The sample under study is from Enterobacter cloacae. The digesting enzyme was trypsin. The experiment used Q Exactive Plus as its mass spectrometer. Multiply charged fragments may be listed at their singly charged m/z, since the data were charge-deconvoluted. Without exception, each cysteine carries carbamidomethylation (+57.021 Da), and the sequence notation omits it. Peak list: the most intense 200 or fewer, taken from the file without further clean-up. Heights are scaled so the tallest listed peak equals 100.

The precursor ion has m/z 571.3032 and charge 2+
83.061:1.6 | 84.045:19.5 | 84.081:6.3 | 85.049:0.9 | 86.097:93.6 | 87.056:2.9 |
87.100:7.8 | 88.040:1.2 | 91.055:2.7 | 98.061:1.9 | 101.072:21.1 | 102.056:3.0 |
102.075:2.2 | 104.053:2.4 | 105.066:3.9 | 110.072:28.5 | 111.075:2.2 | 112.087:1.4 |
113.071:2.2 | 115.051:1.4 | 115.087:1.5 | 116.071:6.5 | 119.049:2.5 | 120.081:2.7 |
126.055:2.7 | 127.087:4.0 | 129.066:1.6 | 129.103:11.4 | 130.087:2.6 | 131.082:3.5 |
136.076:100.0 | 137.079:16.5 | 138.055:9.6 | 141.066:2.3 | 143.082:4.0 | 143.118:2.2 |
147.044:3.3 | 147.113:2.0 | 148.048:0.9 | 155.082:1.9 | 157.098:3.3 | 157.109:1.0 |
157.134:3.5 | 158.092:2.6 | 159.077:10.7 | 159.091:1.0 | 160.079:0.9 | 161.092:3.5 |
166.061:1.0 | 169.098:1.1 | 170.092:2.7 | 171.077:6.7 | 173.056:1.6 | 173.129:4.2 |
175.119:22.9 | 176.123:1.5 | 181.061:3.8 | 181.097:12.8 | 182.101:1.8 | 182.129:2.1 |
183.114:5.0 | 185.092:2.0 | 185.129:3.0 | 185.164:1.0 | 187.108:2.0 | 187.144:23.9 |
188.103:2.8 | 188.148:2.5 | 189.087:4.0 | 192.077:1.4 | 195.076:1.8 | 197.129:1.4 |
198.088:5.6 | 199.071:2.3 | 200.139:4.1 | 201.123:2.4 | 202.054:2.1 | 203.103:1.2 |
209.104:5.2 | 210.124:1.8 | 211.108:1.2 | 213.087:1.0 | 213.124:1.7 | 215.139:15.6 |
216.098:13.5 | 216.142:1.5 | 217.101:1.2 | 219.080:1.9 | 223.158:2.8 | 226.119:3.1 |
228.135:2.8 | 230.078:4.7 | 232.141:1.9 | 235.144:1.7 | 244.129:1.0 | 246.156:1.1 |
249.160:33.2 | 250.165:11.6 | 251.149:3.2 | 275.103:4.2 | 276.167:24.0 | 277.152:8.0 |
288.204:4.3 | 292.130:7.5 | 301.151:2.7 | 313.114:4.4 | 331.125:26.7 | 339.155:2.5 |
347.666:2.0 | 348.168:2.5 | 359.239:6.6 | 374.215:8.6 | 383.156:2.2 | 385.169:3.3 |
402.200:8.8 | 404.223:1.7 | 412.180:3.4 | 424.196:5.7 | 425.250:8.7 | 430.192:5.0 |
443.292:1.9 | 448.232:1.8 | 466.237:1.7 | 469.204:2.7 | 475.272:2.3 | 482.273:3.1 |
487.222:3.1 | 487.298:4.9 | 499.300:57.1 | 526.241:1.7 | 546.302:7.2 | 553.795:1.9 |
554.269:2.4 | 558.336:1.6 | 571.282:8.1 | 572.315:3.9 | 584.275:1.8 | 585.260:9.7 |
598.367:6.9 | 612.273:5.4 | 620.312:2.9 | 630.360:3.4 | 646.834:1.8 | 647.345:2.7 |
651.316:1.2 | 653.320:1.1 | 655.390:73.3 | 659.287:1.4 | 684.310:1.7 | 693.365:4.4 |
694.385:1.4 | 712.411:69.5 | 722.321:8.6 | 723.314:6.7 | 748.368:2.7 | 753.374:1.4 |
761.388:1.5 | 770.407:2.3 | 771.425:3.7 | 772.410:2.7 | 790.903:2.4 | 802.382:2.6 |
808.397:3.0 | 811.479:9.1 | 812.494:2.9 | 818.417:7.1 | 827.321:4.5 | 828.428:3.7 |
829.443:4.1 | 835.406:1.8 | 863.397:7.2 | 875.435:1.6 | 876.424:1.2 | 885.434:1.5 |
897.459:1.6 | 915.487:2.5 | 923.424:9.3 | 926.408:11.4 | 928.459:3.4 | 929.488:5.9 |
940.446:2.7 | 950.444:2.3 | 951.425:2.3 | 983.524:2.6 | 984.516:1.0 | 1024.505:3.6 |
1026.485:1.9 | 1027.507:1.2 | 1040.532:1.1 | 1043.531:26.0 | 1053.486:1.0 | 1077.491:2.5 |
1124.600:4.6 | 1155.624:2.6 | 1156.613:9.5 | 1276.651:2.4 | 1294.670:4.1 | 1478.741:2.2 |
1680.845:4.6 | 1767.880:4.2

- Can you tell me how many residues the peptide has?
  Peptide length = 13 residues.

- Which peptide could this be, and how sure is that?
  TGGDVGPALGAAR (prob. 99%)

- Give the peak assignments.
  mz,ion
86.097,immonium L/I
655.390,y7
712.411,y8
331.125,b4
175.119,y1
216.098,b3
159.077,b2
811.479,y9
402.200,a5
374.215,y4
87.100,immonium L/I iso1
198.088,b3-H2O
430.192,b5
487.298,y5
230.078,internal GGD
313.114,b4-H2O
131.082,a2
412.180,b5-H2O
226.119,internal GPA
188.103,a3
469.204,b6-H2O
158.092,y1-NH3
983.524,y11
141.066,b2-H2O
558.336,y6
176.123,y1 iso1
112.087,immonium R-NH3
88.040,immonium D
217.101,b3 iso1
246.156,y2
157.109,y1-H2O
160.079,b2 iso1

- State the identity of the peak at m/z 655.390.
  For m/z 655.390, the assignment is y7: the last 7 residues (PALGAAR), charge 1+.

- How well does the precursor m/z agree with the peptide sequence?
  The error is +2.7 ppm relative to the theoretical m/z of 571.3016.

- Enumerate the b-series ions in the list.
  b2, b3, b4 and b5.